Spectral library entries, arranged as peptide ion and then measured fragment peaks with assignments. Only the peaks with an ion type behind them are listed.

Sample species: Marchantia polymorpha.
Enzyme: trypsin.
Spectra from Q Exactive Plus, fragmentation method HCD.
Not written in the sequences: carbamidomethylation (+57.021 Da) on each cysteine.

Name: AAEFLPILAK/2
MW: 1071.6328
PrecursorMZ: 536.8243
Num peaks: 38
102.055 210 imm E
115.087 547 a2
120.081 121 imm F
129.102 58 y1-H2O
130.086 45 y1-NH3
143.081 708 b2
147.113 116 y1
173.091 76 int AE-CO
183.149 108 int LP-CO
199.180 390 int IL-CO
201.087 137 int AE
201.123 31 y2-NH3
211.144 139 int LP
218.149 113 y2
227.175 143 int IL
233.164 37 int FL-CO
244.129 46 a3
249.122 79 int EF-CO
261.159 29 int FL
271.189 120 y5++
272.123 275 b3
277.118 88 int EF
324.227 185 int LPI
331.233 200 y3
348.155 58 int AEF
358.213 27 int FLP
391.196 42 a4
395.265 128 int PILA
419.194 63 b4
437.309 27 int LPIL
444.318 31 y4
471.294 41 int FLPI
487.252 49 int EFLP
541.370 999 y5
654.454 310 y6
801.522 437 y7
912.558 74 y8-H2O
930.565 271 y8
Confidence: high

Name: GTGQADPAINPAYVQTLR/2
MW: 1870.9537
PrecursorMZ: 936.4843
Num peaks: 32
159.076 76 b2
169.096 59 int PA
175.118 43 y1
186.087 90 int GQ
282.180 30 int PAI
287.133 31 int TGQ
326.145 57 b4-H2O
327.129 42 b4-NH3
344.155 58 b4
372.151 75 int GQAD
389.249 33 y3
396.224 60 int PAIN
415.191 62 b5
512.208 122 b6-H2O
513.195 34 b6-NH3
517.307 72 y4
530.219 171 b6
616.375 94 y5
671.876 180 y12++
680.297 42 b8-H2O
698.309 77 b8
779.438 65 y6
793.382 45 b9-H2O
811.391 154 b9
925.435 63 b10
947.529 521 y8
1061.571 626 y9
1174.655 152 y10
1245.692 66 y11
1342.744 999 y12
1457.769 219 y13
1528.807 135 y14
Confidence: high

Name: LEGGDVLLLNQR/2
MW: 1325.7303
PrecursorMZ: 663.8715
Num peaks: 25
102.055 90 imm E
175.119 195 y1
199.181 40 int LL-CO
215.138 999 a2
225.123 81 b2-H2O
227.174 32 int LL
243.133 870 b2
300.152 38 b3
303.175 39 y2
329.146 48 int GGDV
359.119 57 int EGGD
417.219 179 y3
454.191 47 b5-H2O
472.202 68 b5
530.301 274 y4
543.276 47 a6
553.260 47 b6-H2O
571.270 56 b6
643.386 380 y5
684.353 34 b7
756.470 480 y6
855.534 243 y7
1027.582 72 y9
1084.613 660 y10
1213.652 83 y11
Confidence: high

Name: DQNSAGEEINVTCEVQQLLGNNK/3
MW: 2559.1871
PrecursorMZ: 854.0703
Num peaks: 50
101.071 68 imm Q
129.102 148 y1-H2O
130.086 64 y1-NH3
133.043 87 imm C(cam)
147.112 119 y1
201.122 85 int VT
202.081 72 int NS
226.081 69 b2-H2O
227.066 102 b2-NH3
228.133 139 int IN
242.149 80 int QL
244.092 462 b2
257.124 114 int QQ
261.154 225 y2
262.085 127 int TC
290.080 111 int CE
316.112 68 int GEE
358.133 151 b3
375.196 168 y3
389.146 62 int CEV
391.124 121 int TCE
415.192 100 y4-NH3
427.155 92 b4-H2O
432.218 999 y4
445.164 140 b4
490.191 98 int VTCE
498.193 150 b5-H2O
516.198 95 b5
528.274 68 y5-NH3
545.302 493 y5
658.386 217 y6
685.238 74 b7-NH3
702.269 68 b7
769.421 118 y7-NH3
786.444 223 y7
814.282 81 b8-NH3
831.300 195 b8
897.479 152 y8-NH3
914.506 302 y8
926.380 66 b9-H2O
927.362 90 b9-NH3
944.397 133 b9
1013.569 197 y9
1041.411 65 b10-NH3
1058.423 114 b10
1140.466 77 b11-NH3
1142.611 138 y10
1157.501 155 b11
1302.642 237 y11
1403.691 276 y12
Confidence: high

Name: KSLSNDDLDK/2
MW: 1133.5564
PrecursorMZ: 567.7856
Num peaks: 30
101.108 107 a1
129.102 999 y1-H2O
130.086 203 y1-NH3
147.112 386 y1
173.128 33 int SL-CO
198.124 55 b2-H2O
199.108 53 b2-NH3
201.123 51 int SL
216.134 60 b2
229.117 30 int DL
244.129 35 y2-H2O
262.138 198 y2
329.221 24 b3
375.223 161 y3
432.135 34 int SNDD
490.249 73 y4
530.297 24 b5
558.781 144 p-H2O++
559.276 180 p-NH3++
605.280 32 y5
645.321 46 b6
719.322 65 y6
742.336 25 b7-H2O
743.324 34 b7-NH3
760.346 145 b7
806.352 271 y7
919.434 275 y8
988.461 192 b9
989.450 53 y9-NH3
1006.468 599 y9
Confidence: high